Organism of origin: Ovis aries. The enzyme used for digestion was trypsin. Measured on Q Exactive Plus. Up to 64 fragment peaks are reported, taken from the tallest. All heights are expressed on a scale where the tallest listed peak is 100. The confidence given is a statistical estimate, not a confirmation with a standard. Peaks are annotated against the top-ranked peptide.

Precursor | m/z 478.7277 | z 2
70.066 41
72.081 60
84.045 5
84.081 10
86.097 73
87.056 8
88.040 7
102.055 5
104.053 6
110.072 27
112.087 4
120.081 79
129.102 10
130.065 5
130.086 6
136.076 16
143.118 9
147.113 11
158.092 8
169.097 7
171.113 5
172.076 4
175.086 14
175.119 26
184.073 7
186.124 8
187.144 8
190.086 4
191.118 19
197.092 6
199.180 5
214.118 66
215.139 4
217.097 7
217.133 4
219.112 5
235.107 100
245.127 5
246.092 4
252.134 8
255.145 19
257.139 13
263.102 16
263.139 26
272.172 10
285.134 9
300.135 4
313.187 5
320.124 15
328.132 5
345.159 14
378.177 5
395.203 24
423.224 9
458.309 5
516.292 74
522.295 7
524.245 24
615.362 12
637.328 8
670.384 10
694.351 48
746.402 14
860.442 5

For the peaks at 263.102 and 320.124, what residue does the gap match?
A residue mass of 57.021, that of glycine (G), matches the observed gap of 57.022.

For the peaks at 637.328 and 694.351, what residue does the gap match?
The gap amounts to 57.023; the matching residue is glycine (G) at residue mass 57.021.

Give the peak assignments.
175.12  y1 +R
395.20  y3 +GY
524.25  y4 +E
637.33  y5 +L
694.35  y6 +G
263.10  b2 +DF
320.12  b3 +G
158.09  y1-17
378.18  y3-17
88.04  a1
235.11  a2
143.12  int(GL-28)
171.11  int(GL)
84.05  Imm-E-18
86.10  Imm-L/I
102.06  Imm-E
112.09  Imm-R-17
120.08  Imm-F
136.08  Imm-Y

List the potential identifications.
DFGLEGYR, high, 99%